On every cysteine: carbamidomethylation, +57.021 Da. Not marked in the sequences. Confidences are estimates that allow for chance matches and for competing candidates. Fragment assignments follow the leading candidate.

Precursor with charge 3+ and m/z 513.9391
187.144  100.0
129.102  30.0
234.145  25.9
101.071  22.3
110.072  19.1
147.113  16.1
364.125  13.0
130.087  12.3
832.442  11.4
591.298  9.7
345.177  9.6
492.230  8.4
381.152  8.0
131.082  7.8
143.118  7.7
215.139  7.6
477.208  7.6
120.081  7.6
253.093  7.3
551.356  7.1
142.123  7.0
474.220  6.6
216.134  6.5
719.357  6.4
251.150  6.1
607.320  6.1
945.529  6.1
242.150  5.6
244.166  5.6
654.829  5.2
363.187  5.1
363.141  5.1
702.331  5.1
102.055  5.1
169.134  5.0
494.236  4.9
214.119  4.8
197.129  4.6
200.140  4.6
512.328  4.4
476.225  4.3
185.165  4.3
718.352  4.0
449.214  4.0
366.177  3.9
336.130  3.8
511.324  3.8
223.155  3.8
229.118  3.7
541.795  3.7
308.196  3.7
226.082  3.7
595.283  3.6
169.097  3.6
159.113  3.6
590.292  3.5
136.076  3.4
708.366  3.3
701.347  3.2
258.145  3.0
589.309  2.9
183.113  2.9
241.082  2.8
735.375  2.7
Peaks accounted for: 147.11 (y1 +K), 234.15 (y2 +S), 363.19 (y3 +E), 492.23 (y4 +E), 591.30 (y5 +V), 719.36 (y6 +Q), 832.44 (y7 +L), 945.53 (y8 +L), 541.80 (y9++ +H), 215.14 (b2 +TI), 595.28 (b5 +QDH), 708.37 (b6 +L), 589.31 (b10++), 129.10 (y1-H2O), 130.09 (y1-NH3), 216.13 (y2-H2O), 345.18 (y3-H2O), 474.22 (y4-H2O), 701.35 (y6-H2O), 702.33 (y6-NH3), 654.83 (y11-NH3++), 197.13 (b2-H2O), 187.14 (a2), 223.16 (int. HL-CO), 229.12 (int. VE), 242.15 (int. IQ), 251.15 (int. HL), 253.09 (int. DH), 366.18 (int. DHL), 381.15 (int. QDH), 494.24 (int. IQDH), 101.07 (Imm-Q), 102.06 (Imm-E), 110.07 (Imm-H)
Likeliest peptide: TIQDHLLQVEESK (prob. 99%)
Formula: C66H110N18O24
Error: +0.9 ppm
Share of listed intensity explained: 72%
Species: Mus musculus
Stretches of unproven order: T1-I2, Q3-D4

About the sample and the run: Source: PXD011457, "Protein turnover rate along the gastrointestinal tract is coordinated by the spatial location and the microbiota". The analysed material came from Mus musculus. Experimental condition: fraction: SAX fraction pH 11. Digested with trypsin. MS2 fragmentation method: HCD.